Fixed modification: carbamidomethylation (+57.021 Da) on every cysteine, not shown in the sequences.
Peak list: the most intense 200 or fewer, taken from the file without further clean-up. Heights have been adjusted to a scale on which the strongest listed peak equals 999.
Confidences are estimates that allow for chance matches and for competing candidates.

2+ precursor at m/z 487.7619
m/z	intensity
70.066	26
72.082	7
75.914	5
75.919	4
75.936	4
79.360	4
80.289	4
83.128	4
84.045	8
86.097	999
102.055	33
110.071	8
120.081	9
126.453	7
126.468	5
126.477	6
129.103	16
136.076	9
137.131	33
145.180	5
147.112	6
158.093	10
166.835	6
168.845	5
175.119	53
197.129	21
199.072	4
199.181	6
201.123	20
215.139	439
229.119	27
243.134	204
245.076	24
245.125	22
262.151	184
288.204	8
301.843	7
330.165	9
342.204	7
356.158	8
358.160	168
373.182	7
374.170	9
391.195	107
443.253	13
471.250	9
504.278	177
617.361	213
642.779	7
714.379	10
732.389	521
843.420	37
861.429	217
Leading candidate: IEDLLESR - secure, 99%
Mods: none | Calculated mass: 973.5080 Da | Precursor mass error: +1.3 ppm | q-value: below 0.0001 | Protein: Kinesin motor domain-containing protein (SMACR_04212, A0A8S8ZIR7) | Position in protein: 1413-1420 | Organism: Sordaria macrospora
Matched peaks:
| m/z | ion |
|---|---|
| 175.119 | y1 |
| 262.151 | y2 |
| 391.195 | y3 |
| 504.278 | y4 |
| 617.361 | y5 |
| 732.389 | y6 |
| 861.429 | y7 |
| 243.134 | b2 |
| 358.160 | b3 |
| 471.250 | b4 |
| 158.093 | y1-NH3 |
| 245.125 | y2-NH3 |
| 373.182 | y3-H2O |
| 374.170 | y3-NH3 |
| 714.379 | y6-H2O |
| 843.420 | y7-H2O |
| 215.139 | a2 |
| 330.165 | a3 |
| 443.253 | a4 |
| 201.123 | DL-CO internal |
| 229.119 | DL internal |
| 245.076 | ED internal |
| 342.204 | DLL internal |
| 84.045 | imm E-H2O |
| 86.097 | imm L/I |
| 102.055 | imm E |

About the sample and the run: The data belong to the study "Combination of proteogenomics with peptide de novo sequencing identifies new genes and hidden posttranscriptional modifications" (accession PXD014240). The sample was taken from Sordaria macrospora. Experimental condition: strain: R19027 (wild type); genotype: wild type; genome: PRJNA391581; material: mycelium; time: 7 days; medium: BMM liquid medium; method: trypsin digestion, pH 8. Protein cleavage by trypsin.